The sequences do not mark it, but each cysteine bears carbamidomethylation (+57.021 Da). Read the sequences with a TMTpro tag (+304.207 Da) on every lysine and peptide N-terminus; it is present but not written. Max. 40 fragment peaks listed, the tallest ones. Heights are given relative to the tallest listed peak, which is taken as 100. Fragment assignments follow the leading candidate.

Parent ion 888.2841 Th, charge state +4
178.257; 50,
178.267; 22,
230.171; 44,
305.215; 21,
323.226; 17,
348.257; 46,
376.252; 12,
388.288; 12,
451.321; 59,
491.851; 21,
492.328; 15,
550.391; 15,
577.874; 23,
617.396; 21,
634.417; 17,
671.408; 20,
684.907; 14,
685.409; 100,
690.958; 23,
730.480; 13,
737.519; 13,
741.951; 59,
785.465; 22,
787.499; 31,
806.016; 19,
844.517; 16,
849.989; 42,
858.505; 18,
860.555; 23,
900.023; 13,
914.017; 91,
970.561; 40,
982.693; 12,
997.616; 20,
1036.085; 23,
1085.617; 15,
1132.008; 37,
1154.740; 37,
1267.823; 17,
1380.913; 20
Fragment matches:
m/z 305.22: intact tag
m/z 451.32: y1
m/z 491.85: y3++
m/z 492.33: b3++
m/z 550.39: y2
m/z 577.87: y5++
m/z 634.42: y6++
m/z 685.41: b8++
m/z 690.96: y7++
m/z 737.52: b1
m/z 741.95: b9++
m/z 785.47: b10++
m/z 806.02: y9++
m/z 849.99: b11++
m/z 914.02: b12++
m/z 970.56: b13++
m/z 982.69: y3
m/z 1036.09: b14++
m/z 1085.62: b15++
m/z 1154.74: y5
m/z 1267.82: y6
m/z 1380.91: y7
Proposed peptide: KFVGGSGQISEQIMVLLGDKVK
Estimated confidence: 99%
PTMs: only the fixed ones
Elemental formula: C136[13C]28H277N31[15N]8O43S
Precursor mass error: -1.1 ppm
Intensity explained: 62%
Cleavages seen: 15 of 21
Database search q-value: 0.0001
Taxon: Mus musculus
Order not fixed by the main ion series: F2-V3, G4-Q8, G18-D19

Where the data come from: Sampled organism(s): Mus musculus. Recorded for this sample: material: heart. The digestion used trypsin. Run on Orbitrap Fusion Lumos, fragmented with HCD.